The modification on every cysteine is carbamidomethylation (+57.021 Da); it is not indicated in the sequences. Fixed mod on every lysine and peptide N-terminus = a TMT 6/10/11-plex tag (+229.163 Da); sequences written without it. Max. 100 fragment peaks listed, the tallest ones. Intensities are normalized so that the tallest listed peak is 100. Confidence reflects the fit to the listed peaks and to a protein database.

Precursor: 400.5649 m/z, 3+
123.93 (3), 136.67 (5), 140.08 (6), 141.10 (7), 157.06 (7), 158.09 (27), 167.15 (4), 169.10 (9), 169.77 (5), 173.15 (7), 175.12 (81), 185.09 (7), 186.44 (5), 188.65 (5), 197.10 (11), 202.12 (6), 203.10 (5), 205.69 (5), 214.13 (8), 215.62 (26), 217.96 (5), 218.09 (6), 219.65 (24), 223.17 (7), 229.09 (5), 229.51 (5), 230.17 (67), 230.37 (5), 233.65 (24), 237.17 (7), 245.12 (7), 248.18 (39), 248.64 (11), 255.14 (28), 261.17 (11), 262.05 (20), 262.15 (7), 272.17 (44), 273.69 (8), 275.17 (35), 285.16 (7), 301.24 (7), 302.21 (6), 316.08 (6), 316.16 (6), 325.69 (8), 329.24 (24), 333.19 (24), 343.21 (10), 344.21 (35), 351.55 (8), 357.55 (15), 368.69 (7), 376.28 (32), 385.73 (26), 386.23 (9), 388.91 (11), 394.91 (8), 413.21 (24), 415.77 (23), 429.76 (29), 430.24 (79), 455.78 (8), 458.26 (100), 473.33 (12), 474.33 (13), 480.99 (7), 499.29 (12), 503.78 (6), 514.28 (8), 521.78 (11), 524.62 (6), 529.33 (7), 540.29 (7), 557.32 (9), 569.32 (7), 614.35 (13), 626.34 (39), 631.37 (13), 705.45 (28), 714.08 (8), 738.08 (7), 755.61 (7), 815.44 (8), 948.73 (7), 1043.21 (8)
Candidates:
1. NNVGRPASR [99%]
PTMs: only the fixed ones
Precursor error: -0.4 ppm
Explained intensity: 44%
Species: Homo sapiens
Labelled peaks: 175.12 y1; 262.15 y2; 333.19 y3; 430.24 y4; 215.62 y4 2+; 344.21 b1; 458.26 b2; 557.32 b3; 614.35 b4; 385.73 b5 2+; 158.09 y1-NH3; 245.12 y2-NH3; 316.16 y3-NH3; 413.21 y4-NH3; 569.32 y5-NH3; 285.16 y5-NH3 2+; 626.34 y6-NH3; 540.29 b3-NH3; 529.33 a3; 230.17 tag ion

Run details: The sample material stems from Homo sapiens. Recorded for this sample: material: lung tissue; clinical group: never-smoker lung adenocarcinoma without EGFR or ALK alteration; extract: tryptic peptides, high-pH reversed-phase fraction, global proteome; fraction: 5. Proteolytic enzyme: trypsin. For these measurements the instrument was Q Exactive and fragmentation was done by HCD.